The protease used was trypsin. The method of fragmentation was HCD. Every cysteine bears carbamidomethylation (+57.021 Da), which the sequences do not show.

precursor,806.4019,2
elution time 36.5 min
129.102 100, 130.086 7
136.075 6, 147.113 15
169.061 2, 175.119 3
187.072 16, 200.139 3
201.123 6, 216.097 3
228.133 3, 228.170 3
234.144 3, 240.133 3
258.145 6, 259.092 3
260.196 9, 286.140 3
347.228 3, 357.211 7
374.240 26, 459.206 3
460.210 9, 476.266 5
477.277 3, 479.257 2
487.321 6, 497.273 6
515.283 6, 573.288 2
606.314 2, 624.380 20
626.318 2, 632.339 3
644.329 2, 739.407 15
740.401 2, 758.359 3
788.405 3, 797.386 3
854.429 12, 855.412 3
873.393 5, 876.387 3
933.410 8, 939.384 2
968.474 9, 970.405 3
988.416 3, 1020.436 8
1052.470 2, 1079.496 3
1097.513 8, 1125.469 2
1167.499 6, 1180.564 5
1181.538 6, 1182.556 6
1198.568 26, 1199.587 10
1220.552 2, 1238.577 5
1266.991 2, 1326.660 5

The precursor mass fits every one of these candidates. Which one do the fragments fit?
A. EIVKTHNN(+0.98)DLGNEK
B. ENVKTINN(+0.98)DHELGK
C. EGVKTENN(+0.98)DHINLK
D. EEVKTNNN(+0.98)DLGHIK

Answer: C

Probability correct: 99%
Interpreted peaks:
129.102 → y1-H2O+
130.086 → y1-NH3+
147.113 → y1+
169.061 → b2-H2O+
187.072 → b2+
200.139 → internal-IN-CO
228.133 → internal-IN
228.170 → internal-VK
258.145 → a3+
260.196 → y2+
286.140 → b3+
357.211 → y3-NH3+
374.240 → y3+
487.321 → y4+
497.273 → b5-H2O+
515.283 → b5+
624.380 → y5+
626.318 → b6-H2O+
644.329 → b6+
739.407 → y6+
758.359 → b7+
797.386 → precursor-H2O++
854.429 → y7+
873.393 → b8+
968.474 → y8+
970.405 → b9-H2O+
988.416 → b9+
1079.496 → y9-H2O+
1097.513 → y9+
1125.469 → b10+
1180.564 → y10-H2O+
1181.538 → y10-NH3+
1198.568 → y10+
1220.552 → b11-H2O+
1238.577 → b11+
1326.660 → y11+